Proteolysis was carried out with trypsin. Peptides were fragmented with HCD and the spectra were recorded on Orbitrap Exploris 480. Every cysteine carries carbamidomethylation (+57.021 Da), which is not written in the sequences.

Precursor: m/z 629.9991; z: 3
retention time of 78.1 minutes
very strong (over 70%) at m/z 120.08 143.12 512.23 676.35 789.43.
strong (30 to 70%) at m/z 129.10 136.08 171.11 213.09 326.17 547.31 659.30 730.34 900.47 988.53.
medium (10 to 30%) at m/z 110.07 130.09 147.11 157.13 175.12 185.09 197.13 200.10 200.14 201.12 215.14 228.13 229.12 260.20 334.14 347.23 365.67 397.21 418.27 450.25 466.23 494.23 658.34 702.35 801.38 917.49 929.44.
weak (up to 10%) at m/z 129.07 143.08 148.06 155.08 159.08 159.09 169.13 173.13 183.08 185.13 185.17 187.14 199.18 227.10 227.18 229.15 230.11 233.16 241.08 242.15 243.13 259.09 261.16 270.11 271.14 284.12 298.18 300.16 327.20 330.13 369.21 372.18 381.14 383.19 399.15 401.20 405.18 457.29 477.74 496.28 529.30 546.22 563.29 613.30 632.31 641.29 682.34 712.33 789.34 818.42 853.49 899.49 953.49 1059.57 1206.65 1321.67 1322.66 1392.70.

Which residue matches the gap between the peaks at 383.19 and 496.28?
The gap is 113.09, which matches leucine or isoleucine (L/I), residue mass 113.08.

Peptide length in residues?
18 amino acid residues.

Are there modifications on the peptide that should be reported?
No, none to report.

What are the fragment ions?
F immonium: 120.08
y1-H2O+: 129.10
y1-NH3+: 130.09
int(AA): 143.08
a2+: 143.12
y1+: 147.11
int(LA-CO): 157.13
int(AS): 159.08
b2+: 171.11
int(PD-CO): 185.09
int(LA): 185.13
int(AQ): 200.10
y4-NH3++: 201.12
int(PD): 213.09
int(LE-CO): 215.14
int(DL): 229.12
int(EE-H2O): 241.08
int(QL): 242.15
int(LE): 243.13
int(EE): 259.09
y2+: 260.20
int(AAQ): 271.14
int(DLA): 300.16
int(LPD): 326.17
int(EEA): 330.13
int(ADF): 334.14
y3+: 347.23
int(LEE): 372.18
b4+: 383.19
int(PDLA): 397.21
int(ADFA): 405.18
y4+: 418.27
y8-H2O++: 450.25
b5+: 496.28
int(PDLAD): 512.23
y5-H2O+: 529.30
y5+: 547.31
y6-H2O+: 658.34
int(PDLADF): 659.30
y6+: 676.35
b7+: 682.34
y7+: 789.43
y8-H2O+: 899.49
y8-NH3+: 900.47
y8+: 917.49
y9+: 988.53
y10+: 1059.57
y11+: 1206.65
y12+: 1321.67
y13+: 1392.70

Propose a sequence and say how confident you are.
GLPDLADFAAQLEEASLK (fairly confident, 90%)

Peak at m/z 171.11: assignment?
The m/z 171.11 peak is b2+, meaning the first 2 residues (GL), charge 1+.